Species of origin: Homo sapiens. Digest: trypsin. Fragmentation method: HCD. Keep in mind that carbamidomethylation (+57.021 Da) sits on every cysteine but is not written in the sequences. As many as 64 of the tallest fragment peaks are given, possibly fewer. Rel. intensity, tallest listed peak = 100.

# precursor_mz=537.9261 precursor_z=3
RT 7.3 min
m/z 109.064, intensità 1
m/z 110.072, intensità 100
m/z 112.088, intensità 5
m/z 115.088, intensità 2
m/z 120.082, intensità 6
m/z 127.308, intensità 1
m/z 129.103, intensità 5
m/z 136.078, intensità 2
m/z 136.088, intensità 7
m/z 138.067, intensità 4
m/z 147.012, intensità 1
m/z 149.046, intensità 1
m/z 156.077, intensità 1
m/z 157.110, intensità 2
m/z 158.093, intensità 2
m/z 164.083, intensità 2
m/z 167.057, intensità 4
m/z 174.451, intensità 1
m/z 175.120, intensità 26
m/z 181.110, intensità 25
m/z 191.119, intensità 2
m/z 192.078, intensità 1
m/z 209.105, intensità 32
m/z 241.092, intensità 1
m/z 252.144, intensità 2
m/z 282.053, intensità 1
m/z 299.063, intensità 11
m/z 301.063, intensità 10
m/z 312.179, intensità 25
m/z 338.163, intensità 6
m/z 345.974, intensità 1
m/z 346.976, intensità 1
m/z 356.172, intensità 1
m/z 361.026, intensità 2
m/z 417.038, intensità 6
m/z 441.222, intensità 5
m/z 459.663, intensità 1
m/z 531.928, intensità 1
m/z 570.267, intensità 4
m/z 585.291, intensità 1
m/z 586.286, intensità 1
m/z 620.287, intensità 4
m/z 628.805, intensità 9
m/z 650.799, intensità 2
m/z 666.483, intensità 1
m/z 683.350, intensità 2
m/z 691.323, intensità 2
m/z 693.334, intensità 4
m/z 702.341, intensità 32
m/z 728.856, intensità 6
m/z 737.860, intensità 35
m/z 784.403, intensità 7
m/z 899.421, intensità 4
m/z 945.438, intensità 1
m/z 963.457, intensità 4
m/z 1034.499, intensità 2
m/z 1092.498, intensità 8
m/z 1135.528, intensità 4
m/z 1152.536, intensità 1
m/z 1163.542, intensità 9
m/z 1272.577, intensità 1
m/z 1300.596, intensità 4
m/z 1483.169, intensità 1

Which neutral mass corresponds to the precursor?
Evaluating 3 × (m/z − 1.00728) gives 1610.756 Da.

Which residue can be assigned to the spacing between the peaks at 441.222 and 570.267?
Delta = 129.045; match: glutamate (E) (residue mass 129.043).

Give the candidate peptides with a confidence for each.
HAFSGGRDTIEEHR (0.99)

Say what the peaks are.
110.07 = imm(H); 112.09 = imm(R-NH3); 120.08 = imm(F); 157.11 = y1-H2O; 158.09 = y1-NH3; 175.12 = y1; 181.11 = a2; 209.11 = b2; 312.18 = y2; 338.16 = b3-H2O; 356.17 = b3; 441.22 = y3; 531.93 = precursor-H2O+++; 570.27 = y4; 585.29 = y10++; 586.29 = b11++; 620.29 = y11-NH3++; 628.81 = y11++; 650.80 = b12++; 683.35 = y5; 693.33 = y12-H2O++; 702.34 = y12++; 728.86 = y13-H2O++; 737.86 = y13++; 784.40 = y6; 899.42 = y7; 1152.54 = y10-NH3; 1300.60 = b12

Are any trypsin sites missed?
Yes, 1: after R7.